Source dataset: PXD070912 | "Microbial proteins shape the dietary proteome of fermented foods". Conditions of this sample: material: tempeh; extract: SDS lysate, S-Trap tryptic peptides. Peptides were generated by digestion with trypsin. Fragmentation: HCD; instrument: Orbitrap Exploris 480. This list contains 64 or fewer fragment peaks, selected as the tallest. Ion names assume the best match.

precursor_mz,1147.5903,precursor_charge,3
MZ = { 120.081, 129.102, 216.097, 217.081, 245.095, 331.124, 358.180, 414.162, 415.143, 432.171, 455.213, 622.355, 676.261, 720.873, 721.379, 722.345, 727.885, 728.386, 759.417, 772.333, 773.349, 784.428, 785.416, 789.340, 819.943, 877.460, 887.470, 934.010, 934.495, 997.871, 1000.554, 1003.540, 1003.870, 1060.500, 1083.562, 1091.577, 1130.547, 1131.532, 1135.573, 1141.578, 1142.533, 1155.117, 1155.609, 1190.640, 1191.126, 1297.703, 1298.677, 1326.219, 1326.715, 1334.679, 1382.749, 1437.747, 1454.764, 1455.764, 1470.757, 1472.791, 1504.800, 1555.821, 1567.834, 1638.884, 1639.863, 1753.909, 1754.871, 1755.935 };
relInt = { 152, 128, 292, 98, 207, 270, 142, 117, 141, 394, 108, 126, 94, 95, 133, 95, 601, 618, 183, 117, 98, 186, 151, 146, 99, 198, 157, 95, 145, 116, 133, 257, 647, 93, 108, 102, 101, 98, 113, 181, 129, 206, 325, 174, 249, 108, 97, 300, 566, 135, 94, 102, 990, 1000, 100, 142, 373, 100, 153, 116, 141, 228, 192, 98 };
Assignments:
y5 622.355
y6 759.417
y7 887.470
y8 1000.554
y12 1454.764
y12^2+ 727.885
y13 1567.834
y13^2+ 784.428
y14 1638.884
y14^2+ 819.943
y15 1753.909
y15^2+ 877.460
y16^2+ 934.010
y21^2+ 1155.117
y22^2+ 1190.640
y24^2+ 1297.703
y25^2+ 1326.219
y26^2+ 1382.749
y28^2+ 1504.800
b2 216.097
b3 331.124
b4 432.171
b6 676.261
b7 789.340
b10 1060.500
b11 1131.532
y1-H2O 129.102
y12-NH3 1437.747
y28-CH4SO^2+ 1472.791
b4-H2O 414.162
b4-NH3 415.143
b7-NH3 772.333
parent-NH3^3+ 1141.578
internal DT 217.081
internal PM(+15.99) 245.095
internal PM(+15.99)I 358.180
internal PEEV 455.213
imm(F) 120.081
y12^2+ 13C 728.386
y25^2+ 13C 1326.715
y12 13C 1455.764
Possible sequences:
- TNDTPM(+15.99)IGTLAGANSLLN(+0.98)ALPEEVIQHTFNLK isolated at M+1	probable
Modified residues: oxidation on M6 and deamidation on N18
Monoisotopic mass: 3438.7341 Da
Bond coverage: 17 of 31
Observed mass: 3439.749 Da (M+1 peak)
Order not fixed by the main ion series: T1-N2, P5-M6, T9-L10, G12-L16, P21-V24, T28-K32